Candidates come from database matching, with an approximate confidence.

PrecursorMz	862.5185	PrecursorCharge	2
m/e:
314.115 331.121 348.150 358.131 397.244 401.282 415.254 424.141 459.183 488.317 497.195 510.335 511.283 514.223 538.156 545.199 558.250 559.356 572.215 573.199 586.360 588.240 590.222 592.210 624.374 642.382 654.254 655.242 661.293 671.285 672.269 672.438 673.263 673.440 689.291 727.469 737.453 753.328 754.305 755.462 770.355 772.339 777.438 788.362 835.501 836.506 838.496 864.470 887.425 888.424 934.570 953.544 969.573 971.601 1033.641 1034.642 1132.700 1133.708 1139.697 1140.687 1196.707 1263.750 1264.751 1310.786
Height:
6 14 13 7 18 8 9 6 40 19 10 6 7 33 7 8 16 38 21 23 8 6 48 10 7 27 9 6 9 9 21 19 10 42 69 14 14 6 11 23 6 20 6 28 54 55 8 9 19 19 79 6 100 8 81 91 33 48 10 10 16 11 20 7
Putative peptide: TLLSLGGLPPLTGFLPK - 90%
Modified residues: none; Error: -3.4 ppm; Bond coverage: 5 of 16; Source protein: NADH-ubiquinone oxidoreductase chain 2 (MT-ND2, P03891); Protein positions: 247-263; Organism: Homo sapiens; Observed mass: 1723.022 Da; Specificity: one end was not made by the enzyme; Residues whose order the peaks leave open: T1-S4, P9-K17
Annotated peaks: 397.244 is b(4)-H2O, 415.254 is b(4), 510.335 is b(5)-H2O, 624.374 is b(7)-H2O, 642.382 is b(7), 727.469 is a(8), 737.453 is b(8)-H2O, 755.462 is b(8), 969.573 is y(9), 1139.697 is y(11), 1196.707 is y(12)

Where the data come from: organism=Homo sapiens. The digest was prepared with trypsin. Mass spectrometer: autoflex.